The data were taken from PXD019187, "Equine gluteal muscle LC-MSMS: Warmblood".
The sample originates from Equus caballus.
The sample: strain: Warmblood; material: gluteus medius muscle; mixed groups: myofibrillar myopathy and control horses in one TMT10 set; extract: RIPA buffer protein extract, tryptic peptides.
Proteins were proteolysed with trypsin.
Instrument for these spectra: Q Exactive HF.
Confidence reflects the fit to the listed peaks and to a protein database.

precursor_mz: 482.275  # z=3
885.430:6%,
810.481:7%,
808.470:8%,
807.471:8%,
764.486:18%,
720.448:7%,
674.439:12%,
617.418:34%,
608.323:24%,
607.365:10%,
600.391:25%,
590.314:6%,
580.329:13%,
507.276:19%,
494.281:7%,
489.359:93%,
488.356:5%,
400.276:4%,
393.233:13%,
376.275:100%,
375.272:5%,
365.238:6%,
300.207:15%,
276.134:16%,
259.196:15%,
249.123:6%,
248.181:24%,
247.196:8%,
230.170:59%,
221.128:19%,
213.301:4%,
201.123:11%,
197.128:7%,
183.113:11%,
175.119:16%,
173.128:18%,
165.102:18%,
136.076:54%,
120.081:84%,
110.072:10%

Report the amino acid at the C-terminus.
Lysine, K.

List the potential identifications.
#1 (tmt)-YNTYGGALK(tmt) | secure

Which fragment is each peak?
  136.076 immonium Y
  230.170 intact tag
  365.238 a1
  376.275 y1
  393.233 b1
  489.359 y2
  507.276 b2
  580.329 a3
  590.314 b3-H2O
  600.391 y4-NH3
  608.323 b3
  617.418 y4
  674.439 y5
  885.430 b6

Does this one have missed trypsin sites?
No.

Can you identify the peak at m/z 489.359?
At m/z 489.359 the ion is y2, which denotes the last 2 residues (LK), charge 1+.

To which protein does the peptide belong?
Carbonic anhydrase 3 (CA3, P07450), residues 127 to 135; it is shared, with other genes numbering 1.

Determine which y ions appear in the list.
y1, y2, y4 and y5.